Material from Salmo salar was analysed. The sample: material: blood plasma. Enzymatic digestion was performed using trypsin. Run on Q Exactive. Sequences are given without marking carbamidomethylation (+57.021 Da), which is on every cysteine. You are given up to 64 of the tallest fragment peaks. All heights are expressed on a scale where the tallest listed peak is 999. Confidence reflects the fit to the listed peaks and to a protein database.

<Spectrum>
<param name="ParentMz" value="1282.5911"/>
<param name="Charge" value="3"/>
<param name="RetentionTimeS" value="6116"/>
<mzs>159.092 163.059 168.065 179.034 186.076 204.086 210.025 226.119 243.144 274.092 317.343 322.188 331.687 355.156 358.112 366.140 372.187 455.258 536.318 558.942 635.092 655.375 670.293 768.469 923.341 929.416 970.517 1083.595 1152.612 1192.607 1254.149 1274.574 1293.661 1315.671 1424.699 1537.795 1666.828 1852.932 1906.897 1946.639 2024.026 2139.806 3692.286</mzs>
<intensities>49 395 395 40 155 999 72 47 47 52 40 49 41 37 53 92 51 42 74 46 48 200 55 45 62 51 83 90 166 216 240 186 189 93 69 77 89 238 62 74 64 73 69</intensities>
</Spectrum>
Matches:
1. NKEIAVSVEIMTPEN(HexNAc2Hex7)ITIFR as its M+1 isotope	0.90
Molecular formula: C160H266N28O77S; Explained intensity: 56%; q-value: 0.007; Precursor neutral mass: 3844.751 Da (M+1 peak)
Ions assigned:
| m/z | ion |
|---|---|
| 168.065 | HexNAc-2H2O |
| 186.076 | HexNAc-H2O |
| 204.086 | HexNAc |
| 226.119 | b2-NH3 |
| 243.144 | b2 |
| 322.188 | y2 |
| 355.156 | b3-NH3 |
| 366.140 | HexHexNAc |
| 372.187 | b3 |
| 536.318 | y4 |
| 655.375 | b6 |
| 970.517 | b9 |
| 1083.595 | b10 |
| 1152.612 | Y0++ |
| 1254.149 | Y1++ |
| 1852.932 | b17-NH3 |